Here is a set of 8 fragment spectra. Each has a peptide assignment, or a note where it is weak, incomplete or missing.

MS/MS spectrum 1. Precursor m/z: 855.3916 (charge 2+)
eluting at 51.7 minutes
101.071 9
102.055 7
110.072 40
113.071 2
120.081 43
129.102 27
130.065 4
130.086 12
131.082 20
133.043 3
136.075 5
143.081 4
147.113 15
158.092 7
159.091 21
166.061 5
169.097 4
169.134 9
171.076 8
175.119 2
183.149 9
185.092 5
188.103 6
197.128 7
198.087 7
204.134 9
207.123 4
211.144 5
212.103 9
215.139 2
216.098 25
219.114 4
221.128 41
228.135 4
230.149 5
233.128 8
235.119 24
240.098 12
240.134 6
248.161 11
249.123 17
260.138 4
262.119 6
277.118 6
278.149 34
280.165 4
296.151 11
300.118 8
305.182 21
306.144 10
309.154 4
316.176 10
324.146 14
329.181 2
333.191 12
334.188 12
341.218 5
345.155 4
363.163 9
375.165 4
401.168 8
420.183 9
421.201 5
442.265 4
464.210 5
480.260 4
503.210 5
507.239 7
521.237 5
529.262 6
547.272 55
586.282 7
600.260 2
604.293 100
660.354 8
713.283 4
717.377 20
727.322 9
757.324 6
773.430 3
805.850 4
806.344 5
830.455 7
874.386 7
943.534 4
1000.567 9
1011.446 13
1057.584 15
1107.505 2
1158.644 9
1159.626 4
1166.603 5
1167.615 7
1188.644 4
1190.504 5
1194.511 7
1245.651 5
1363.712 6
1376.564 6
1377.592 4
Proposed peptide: VPHW(ox)YHFSC(cam)FWK - 40%
Precursor neutral mass: 1708.769 Da
Assignments: 110.072 (immonium H), 120.081 (immonium F), 129.102 (y(1)-H2O), 130.086 (y(1)-NH3), 133.043 (immonium C(cam)), 136.075 (immonium Y), 147.113 (y(1)), 159.091 (immonium W), 169.134 (a(2)), 197.128 (b(2)), 316.176 (b(3)-H2O), 333.191 (y(2)), 334.188 (b(3)), 480.260 (y(3)), 727.322 (y(5)), 757.324 (y(10)^2), 805.850 (y(11)^2), 806.344 (y(11)^2+i), 874.386 (y(6)), 1011.446 (y(7)), 1376.564 (y(9)), 1377.592 (b(10))

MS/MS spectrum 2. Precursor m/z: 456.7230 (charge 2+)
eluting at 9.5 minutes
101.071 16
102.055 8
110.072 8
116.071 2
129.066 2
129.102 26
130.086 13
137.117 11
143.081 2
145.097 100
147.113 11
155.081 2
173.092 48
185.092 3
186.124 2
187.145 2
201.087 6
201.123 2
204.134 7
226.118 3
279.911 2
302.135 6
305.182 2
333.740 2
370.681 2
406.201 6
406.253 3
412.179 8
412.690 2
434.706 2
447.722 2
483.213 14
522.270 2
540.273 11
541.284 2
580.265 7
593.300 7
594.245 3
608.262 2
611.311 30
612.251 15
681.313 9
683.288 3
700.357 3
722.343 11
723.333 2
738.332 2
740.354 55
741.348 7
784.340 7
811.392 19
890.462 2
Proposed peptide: unknown
Precursor neutral mass: 911.431 Da

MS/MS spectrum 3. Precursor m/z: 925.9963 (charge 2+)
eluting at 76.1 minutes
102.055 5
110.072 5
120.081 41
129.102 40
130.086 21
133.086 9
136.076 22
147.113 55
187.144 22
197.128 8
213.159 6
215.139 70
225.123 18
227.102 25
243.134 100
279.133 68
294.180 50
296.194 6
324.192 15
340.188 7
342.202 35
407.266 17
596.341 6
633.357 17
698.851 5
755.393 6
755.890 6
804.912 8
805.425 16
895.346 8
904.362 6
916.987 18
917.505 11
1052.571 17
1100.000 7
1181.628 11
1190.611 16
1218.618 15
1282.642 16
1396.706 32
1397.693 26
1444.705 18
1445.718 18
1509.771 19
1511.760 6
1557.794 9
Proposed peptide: ELVLNTEGINLPELFK plus a sodium ion in place of a proton (+21.982 Da), site not determined - 90%
Precursor neutral mass: 1849.978 Da
Assignments: 102.055 (a(1)), 120.081 (immonium F), 129.102 (y(1)-H2O), 130.086 (y(1)-NH3), 147.113 (y(1)), 213.159 (int LV), 215.139 (a(2)), 225.123 (b(2)-H2O), 227.102 (int PE), 243.134 (b(2)), 294.180 (y(2)), 324.192 (b(3)-H2O), 340.188 (int LPE), 342.202 (b(3)), 407.266 (y(3)), 633.357 (y(5)), 698.851 (y(12)^2), 755.393 (y(13)^2), 755.890 (y(13)^2+i), 916.987 (precursor-H2O^2), 1181.628 (y(10)), 1218.618 (b(11)), 1282.642 (y(11)), 1396.706 (y(12)), 1444.705 (b(13)), 1445.718 (b(13)+i), 1509.771 (y(13)), 1557.794 (b(14))

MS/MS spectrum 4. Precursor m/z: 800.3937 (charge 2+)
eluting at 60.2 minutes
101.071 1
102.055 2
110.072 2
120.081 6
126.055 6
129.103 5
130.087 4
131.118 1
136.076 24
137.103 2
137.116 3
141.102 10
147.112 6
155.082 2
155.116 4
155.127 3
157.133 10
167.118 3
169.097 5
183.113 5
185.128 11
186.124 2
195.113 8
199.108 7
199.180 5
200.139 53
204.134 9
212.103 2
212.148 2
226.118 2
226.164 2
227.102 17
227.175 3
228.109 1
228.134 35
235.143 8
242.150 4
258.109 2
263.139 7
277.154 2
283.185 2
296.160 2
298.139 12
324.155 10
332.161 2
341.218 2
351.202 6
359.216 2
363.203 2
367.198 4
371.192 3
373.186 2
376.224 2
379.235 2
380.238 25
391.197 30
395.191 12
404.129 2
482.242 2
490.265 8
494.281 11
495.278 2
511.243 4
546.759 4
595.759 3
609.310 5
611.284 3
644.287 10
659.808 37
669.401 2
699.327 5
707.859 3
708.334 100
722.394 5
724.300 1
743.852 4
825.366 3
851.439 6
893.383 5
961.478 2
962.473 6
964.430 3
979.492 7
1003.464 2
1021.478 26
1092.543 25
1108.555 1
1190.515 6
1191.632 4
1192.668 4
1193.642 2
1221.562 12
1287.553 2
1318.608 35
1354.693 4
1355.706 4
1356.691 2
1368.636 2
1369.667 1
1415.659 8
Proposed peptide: unknown
Precursor neutral mass: 1598.773 Da

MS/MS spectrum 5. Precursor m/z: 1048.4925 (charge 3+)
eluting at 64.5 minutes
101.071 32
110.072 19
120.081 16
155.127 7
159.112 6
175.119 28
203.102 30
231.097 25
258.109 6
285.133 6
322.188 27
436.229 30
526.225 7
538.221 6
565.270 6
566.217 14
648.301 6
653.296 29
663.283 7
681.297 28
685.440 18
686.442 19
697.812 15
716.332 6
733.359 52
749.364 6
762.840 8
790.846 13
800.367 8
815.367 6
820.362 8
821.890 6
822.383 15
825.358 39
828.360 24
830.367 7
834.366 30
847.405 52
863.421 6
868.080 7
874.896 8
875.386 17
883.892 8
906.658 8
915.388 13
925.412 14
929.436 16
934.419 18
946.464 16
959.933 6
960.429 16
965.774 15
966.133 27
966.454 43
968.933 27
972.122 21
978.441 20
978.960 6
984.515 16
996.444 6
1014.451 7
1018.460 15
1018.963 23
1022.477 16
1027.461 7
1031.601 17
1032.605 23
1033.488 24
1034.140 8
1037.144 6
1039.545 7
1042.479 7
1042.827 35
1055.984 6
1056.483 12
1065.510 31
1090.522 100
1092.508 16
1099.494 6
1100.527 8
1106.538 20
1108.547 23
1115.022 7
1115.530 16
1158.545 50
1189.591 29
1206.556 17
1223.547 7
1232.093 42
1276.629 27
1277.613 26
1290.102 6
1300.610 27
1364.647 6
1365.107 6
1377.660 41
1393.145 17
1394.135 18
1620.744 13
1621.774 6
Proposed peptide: TEQGGAHFSVSSLAEGSVTSVGSVNPAENFR with a sodium ion in place of a proton (+21.982 Da) (unlocalised) - 90%
Precursor neutral mass: 3142.456 Da
Assignments: 101.071 (immonium Q), 110.072 (immonium H), 120.081 (immonium F), 175.119 (y(1)), 203.102 (a(2)), 231.097 (b(2)), 258.109 (int EQ), 285.133 (int HF), 322.188 (y(2)), 436.229 (y(3)), 526.225 (b(6)-H2O), 565.270 (y(4)), 653.296 (a(7)), 663.283 (b(7)-H2O), 681.297 (b(7)), 716.332 (y(6)-NH3), 733.359 (y(6)), 790.846 (b(16)^2), 800.367 (a(8)), 825.358 (b(17)-H2O^2), 828.360 (b(8)), 830.367 (y(7)-NH3), 834.366 (b(17)^2), 847.405 (y(7)), 874.896 (b(18)-H2O^2), 875.386 (b(18)-NH3^2), 883.892 (b(18)^2), 915.388 (b(9)), 925.412 (b(19)-H2O^2), 929.436 (y(8)-NH3), 934.419 (b(19)^2), 946.464 (y(8)), 968.933 (b(20)-H2O^2), 996.444 (b(10)-H2O), 1014.451 (b(10)), 1018.460 (b(21)-H2O^2), 1018.963 (b(21)-NH3^2), 1027.461 (b(21)^2), 1033.488 (y(9)), 1042.479 (precursor-H2O^3), 1042.827 (precursor-NH3^3), 1055.984 (b(22)^2), 1056.483 (y(21)-H2O^2), 1065.510 (y(21)^2), 1090.522 (y(10)), 1099.494 (b(23)^2), 1106.538 (y(22)-NH3^2), 1115.022 (y(22)^2), 1115.530 (y(22)^2+i), 1158.545 (y(23)^2), 1189.591 (y(11)), 1232.093 (y(24)^2), 1276.629 (y(12)), 1290.102 (b(27)^2), 1300.610 (y(25)^2), 1364.647 (y(27)^2), 1377.660 (y(13)), 1393.145 (y(28)^2)

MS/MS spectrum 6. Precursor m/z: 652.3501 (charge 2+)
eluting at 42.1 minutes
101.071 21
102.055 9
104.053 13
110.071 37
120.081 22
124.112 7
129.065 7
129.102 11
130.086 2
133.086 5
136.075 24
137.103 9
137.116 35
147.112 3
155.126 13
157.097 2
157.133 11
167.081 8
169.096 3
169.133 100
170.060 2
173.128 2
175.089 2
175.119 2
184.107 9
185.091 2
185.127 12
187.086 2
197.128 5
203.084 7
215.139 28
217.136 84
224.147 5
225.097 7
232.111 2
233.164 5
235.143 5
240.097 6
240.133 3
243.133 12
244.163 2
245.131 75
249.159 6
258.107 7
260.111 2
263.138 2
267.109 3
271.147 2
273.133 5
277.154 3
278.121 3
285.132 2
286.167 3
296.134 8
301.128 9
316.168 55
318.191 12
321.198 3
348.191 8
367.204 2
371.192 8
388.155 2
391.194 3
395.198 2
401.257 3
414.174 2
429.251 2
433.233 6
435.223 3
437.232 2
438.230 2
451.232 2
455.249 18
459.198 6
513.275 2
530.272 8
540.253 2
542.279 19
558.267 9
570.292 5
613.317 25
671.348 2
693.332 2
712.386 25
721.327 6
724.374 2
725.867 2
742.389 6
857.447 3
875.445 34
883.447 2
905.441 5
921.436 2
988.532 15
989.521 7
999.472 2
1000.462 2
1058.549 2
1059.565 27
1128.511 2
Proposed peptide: LMALYVASHYK(+8) - 99%
Calculated mass: 1302.6886 Da | Mass error: -2.2 ppm | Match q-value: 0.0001 | Precursor neutral mass: 1302.686 Da | Residues the ladder does not order: L1-M2
Assignments: 104.053 (immonium M), 110.071 (immonium H), 136.075 (immonium Y), 137.116 (y(1)-H2O), 155.126 (y(1)), 157.133 (int AL-CO), 175.089 (int MA-CO), 185.127 (int AL), 203.084 (int MA), 217.136 (a(2)), 225.097 (int SH), 235.143 (int YV-CO), 245.131 (b(2)), 249.159 (int LY-CO), 263.138 (int YV), 273.133 (int HY-CO), 277.154 (int LY), 296.134 (int ASH), 301.128 (int HY), 316.168 (b(3)), 318.191 (y(2)), 348.191 (int ALY), 401.257 (a(4)), 429.251 (b(4)), 438.230 (y(7)^2), 455.249 (y(3)), 459.198 (int ASHY), 542.279 (y(4)), 613.317 (y(5)), 712.386 (y(6)), 857.447 (y(7)-H2O), 875.445 (y(7)), 988.532 (y(8)), 1059.565 (y(9))

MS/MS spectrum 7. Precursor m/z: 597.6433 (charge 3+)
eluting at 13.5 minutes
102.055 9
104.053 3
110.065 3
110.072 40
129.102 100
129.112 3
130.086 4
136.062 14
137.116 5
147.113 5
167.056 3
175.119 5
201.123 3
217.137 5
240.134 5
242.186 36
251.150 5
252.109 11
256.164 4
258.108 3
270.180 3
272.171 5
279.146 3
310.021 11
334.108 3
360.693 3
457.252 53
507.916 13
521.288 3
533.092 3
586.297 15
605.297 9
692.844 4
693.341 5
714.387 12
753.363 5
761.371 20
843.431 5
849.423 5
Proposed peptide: (cam)-VLHNAQEVEKEPGQR - 65%
Precursor neutral mass: 1789.908 Da
Assignments: 102.055 (immonium E), 110.072 (immonium H), 129.102 (a(1)), 129.112 (immonium R), 175.119 (y(1)), 242.186 (a(2)), 251.150 (int LH), 252.109 (int HN), 258.108 (int QE), 270.180 (b(2)), 360.693 (b(6)^2), 457.252 (y(4)), 507.916 (y(13)^3), 521.288 (b(4)), 586.297 (y(5)), 692.844 (y(12)^2), 693.341 (y(12)^2+i), 714.387 (y(6)), 761.371 (y(13)^2), 843.431 (y(7)), 849.423 (b(7))

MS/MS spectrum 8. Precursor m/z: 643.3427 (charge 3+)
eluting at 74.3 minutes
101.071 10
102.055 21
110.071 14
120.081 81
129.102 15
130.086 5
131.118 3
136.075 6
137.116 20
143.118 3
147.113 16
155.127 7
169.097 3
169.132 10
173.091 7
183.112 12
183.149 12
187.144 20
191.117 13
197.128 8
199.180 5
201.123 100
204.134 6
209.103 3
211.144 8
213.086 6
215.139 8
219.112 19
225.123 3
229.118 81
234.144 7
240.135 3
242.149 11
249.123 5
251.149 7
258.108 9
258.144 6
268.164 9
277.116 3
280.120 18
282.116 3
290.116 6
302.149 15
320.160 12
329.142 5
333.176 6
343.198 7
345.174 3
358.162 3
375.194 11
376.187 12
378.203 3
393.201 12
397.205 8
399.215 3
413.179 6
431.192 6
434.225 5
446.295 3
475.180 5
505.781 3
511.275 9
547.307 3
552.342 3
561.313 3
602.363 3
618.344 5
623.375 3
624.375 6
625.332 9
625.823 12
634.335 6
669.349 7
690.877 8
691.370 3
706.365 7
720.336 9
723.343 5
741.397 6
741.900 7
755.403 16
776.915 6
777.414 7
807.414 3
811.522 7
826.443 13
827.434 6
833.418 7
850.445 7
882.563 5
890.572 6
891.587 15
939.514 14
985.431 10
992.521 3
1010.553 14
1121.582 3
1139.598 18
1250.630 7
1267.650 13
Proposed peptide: VEFATLQEALAHALTE(cam)K - 75%
Precursor neutral mass: 1927.006 Da
Assignments: 101.071 (immonium Q), 102.055 (immonium E), 110.071 (immonium H), 120.081 (immonium F), 129.102 (y(1)-H2O), 130.086 (y(1)-NH3), 147.113 (y(1)), 173.091 (int AT), 187.144 (int TL-CO), 191.117 (int FA-CO), 197.128 (int TL-H2O), 201.123 (a(2)), 209.103 (y(3)-NH3^2), 215.139 (int TL), 219.112 (int FA), 229.118 (b(2)), 242.149 (int LQ), 249.123 (int EF-CO), 258.108 (int QE), 277.116 (int EF), 302.149 (int FAT-H2O), 320.160 (int FAT), 329.142 (int QEA), 333.176 (y(2)), 343.198 (int TLQ), 376.187 (b(3)), 378.203 (y(6)^2), 434.225 (y(3)), 505.781 (y(9)^2), 547.307 (y(4)), 618.344 (y(5)), 625.332 (y(11)-H2O^2), 625.823 (y(11)-NH3^2), 634.335 (y(11)^2), 690.877 (y(12)^2), 691.370 (b(13)^2), 741.397 (y(13)^2), 741.900 (y(13)^2+i), 755.403 (y(6)), 776.915 (y(14)^2), 777.414 (y(14)^2+i), 826.443 (y(7)), 850.445 (y(15)^2), 939.514 (y(8)), 1010.553 (y(9)), 1121.582 (y(10)-H2O), 1139.598 (y(10)), 1250.630 (y(11)-NH3), 1267.650 (y(11))

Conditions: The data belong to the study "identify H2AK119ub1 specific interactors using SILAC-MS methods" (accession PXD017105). The sample comes from Homo sapiens. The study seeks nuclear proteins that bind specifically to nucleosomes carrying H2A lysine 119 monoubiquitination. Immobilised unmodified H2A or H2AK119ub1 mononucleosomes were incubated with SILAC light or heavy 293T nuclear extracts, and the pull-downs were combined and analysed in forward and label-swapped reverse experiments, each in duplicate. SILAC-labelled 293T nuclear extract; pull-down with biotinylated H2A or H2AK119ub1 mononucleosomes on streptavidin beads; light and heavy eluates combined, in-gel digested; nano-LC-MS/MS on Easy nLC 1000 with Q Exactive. Sample details: strain: HEK293T; material: nuclear extract pull-down; extract: mononucleosome pull-down, in-gel digest; bait: H2AK119ub1 mononucleosome and unmodified H2A mononucleosome mixed. Digestion protease: trypsin. Instrument = Q Exactive; fragmentation = HCD.